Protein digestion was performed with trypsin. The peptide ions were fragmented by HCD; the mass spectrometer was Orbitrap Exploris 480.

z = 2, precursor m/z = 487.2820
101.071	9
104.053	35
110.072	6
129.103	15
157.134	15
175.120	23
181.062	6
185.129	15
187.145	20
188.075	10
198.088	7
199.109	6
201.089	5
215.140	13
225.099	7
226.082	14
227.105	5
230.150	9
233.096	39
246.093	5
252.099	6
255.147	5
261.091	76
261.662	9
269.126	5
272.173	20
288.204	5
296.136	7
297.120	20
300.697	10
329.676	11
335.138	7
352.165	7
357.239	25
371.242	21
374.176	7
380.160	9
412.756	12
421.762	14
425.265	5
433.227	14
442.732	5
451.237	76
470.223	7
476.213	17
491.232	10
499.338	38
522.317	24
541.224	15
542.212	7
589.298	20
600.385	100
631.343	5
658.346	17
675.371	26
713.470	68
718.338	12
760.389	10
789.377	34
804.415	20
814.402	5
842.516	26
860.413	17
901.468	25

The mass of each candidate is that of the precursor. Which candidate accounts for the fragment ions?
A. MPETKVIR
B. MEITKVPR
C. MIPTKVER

Candidate B, MEITKVPR. Tally of matched b and y ions: 4 for A, 12 for B and 3 for C.

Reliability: firm, 99%
Fragment assignments:
104.05  imm M
175.12  y1
187.15  internal IT-CO
215.14  internal IT
230.15  internal TK
233.10  a2
255.15  y2-NH3
261.09  b2
272.17  y2
300.70  y5++
357.24  y6++
371.24  y3
374.18  b3
412.76  y7-H2O++
421.76  y7++
499.34  y4
600.39  y5
713.47  y6
842.52  y7